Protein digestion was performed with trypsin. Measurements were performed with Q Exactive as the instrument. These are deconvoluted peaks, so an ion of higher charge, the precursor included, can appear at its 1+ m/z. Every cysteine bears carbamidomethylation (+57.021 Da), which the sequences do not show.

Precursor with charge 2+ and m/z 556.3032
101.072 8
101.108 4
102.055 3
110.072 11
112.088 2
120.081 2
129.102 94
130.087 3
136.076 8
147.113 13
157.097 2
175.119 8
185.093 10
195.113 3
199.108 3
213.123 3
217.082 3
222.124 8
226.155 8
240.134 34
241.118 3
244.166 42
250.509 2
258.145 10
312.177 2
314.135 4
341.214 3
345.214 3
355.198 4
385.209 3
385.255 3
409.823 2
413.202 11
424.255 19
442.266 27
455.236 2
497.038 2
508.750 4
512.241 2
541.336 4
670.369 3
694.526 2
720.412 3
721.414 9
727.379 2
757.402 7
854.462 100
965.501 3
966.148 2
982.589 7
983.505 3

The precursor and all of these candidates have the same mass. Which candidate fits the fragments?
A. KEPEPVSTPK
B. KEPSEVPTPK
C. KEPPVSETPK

It's B: KEPSEVPTPK. How many b and y ions match? 9 for A, 11 for B and 9 for C.

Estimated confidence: 99%
Annotated peaks: 147.113: y1, 244.166: y2, 345.214: y3, 442.266: y4, 541.336: y5, 757.402: y7, 854.462: y8, 983.505: y9, 258.145: b2, 355.198: b3, 965.501: b9, 129.102: y1-18, 130.087: y1-17, 226.155: y2-18, 424.255: y4-18, 240.134: b2-18, 241.118: b2-17, 101.108: a1, 157.097: PS-28 internal, 185.093: PS internal, 199.108: PT internal, 217.082: SE internal, 314.135: EPS internal, 413.202: PSEV internal, 102.055: Imm-E